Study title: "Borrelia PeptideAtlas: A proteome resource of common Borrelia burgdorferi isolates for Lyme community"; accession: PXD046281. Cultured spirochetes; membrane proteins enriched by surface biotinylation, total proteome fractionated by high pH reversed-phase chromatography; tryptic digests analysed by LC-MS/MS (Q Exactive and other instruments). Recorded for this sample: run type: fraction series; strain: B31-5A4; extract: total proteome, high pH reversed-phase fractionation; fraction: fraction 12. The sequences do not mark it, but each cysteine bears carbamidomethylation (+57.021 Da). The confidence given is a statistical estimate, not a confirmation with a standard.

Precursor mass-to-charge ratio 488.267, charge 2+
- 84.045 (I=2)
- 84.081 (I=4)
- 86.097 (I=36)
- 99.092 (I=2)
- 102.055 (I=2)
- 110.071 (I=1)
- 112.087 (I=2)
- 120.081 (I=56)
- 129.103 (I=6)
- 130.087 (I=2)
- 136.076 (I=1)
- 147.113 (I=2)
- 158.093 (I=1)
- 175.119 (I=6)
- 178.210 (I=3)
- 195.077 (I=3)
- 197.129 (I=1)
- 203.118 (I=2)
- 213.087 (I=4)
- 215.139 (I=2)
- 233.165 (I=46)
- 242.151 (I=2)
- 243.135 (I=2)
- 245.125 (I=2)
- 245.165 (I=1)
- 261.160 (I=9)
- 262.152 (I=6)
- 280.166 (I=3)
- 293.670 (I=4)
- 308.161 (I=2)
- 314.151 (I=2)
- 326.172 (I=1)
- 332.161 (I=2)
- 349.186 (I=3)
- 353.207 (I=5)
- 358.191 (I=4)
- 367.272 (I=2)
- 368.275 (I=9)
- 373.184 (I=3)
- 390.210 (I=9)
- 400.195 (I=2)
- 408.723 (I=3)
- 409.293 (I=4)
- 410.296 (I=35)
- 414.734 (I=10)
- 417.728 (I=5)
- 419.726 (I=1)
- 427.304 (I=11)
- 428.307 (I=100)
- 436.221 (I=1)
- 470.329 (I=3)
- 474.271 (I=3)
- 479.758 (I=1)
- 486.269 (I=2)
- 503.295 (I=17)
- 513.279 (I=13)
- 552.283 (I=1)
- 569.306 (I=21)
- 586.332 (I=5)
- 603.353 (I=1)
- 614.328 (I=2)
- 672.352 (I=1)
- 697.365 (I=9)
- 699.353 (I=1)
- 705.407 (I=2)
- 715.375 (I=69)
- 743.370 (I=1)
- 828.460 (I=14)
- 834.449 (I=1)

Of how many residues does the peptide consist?
Peptide length = 8 residues.

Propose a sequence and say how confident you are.
KAAW(ox)IENK
Confidence in the match: 0.98
Could also be: nothing close

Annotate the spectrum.
715.375 [b6] | 86.097 [immonium L/I] | 569.306 [b5-17] | 503.295 [y4] | 261.160 [y2] | 697.365 [b6-18] | 129.103 [y1-18] | 586.332 [b5] | 84.081 [immonium K-17] | 293.670 [b5(2+)] | 358.191 [b6(2+)] | 349.186 [b6-18(2+)] | 147.113 [y1] | 102.055 [immonium E] | 243.135 [y4-18(2+)] | 486.269 [y4-17] | 130.087 [y1-17] | 84.045 [immonium E-18] | 479.758 [precursor-17(2+)]

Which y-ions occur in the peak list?
y1, y2 and y4.

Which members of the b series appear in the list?
b5 and b6.

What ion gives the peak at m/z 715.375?
The ion b6 gives the peak at m/z 715.375; it corresponds to the first 6 residues (KAAWIE), charge 1+.